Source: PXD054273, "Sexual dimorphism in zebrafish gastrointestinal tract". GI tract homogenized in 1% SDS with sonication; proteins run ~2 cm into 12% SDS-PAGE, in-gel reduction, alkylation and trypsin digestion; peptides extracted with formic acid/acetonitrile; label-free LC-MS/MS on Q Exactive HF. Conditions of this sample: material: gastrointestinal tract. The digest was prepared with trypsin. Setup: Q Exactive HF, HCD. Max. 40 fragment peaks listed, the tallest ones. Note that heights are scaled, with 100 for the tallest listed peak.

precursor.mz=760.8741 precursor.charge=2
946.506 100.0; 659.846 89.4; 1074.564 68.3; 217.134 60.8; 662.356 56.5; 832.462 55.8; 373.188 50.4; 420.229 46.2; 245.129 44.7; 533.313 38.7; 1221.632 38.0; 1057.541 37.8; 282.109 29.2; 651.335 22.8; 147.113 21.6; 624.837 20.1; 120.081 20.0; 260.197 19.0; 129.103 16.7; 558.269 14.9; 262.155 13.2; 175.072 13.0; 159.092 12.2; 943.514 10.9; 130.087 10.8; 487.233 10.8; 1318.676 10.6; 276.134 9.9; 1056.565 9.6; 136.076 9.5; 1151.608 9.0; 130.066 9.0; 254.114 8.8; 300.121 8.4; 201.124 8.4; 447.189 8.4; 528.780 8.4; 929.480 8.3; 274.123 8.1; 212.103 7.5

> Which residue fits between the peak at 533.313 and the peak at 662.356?
Between the peaks lies a gap of 129.043, matching glutamate (E), for which the residue mass is 129.043.

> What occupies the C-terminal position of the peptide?
K = lysine.

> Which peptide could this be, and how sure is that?
DSPFQNAVELC(cam)LK - near certain, 99%

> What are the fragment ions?
imm F at 120.081 | y_1-H2O at 129.103 | y_1-NH3 at 130.087 | y_1 at 147.113 | a_2 at 175.072 | internal-PF-CO at 217.134 | internal-PF at 245.129 | y_2 at 260.197 | internal-LC(cam) at 274.123 | internal-FQ at 276.134 | b_3-H2O at 282.109 | b_3 at 300.121 | internal-PFQ at 373.188 | y_3 at 420.229 | b_4 at 447.189 | internal-PFQN at 487.233 | y_9-H2O(2+) at 528.780 | y_4 at 533.313 | internal-PFQNA at 558.269 | y_11-NH3(2+) at 651.335 | y_11(2+) at 659.846 | y_5 at 662.356 | y_7 at 832.462 | y_8-NH3 at 929.480 | y_8 at 946.506 | y_9-NH3 at 1057.541 | y_9 at 1074.564 | y_10 at 1221.632 | y_11 at 1318.676

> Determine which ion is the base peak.
m/z 946.506: y_8, the last 8 residues (NAVELCLK), charge 1+.

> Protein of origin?
Cholesterol 24-hydroxylase (cyp46a1.1, Q504G3), residues 213 to 225 (other genes whose proteins hold it: 1).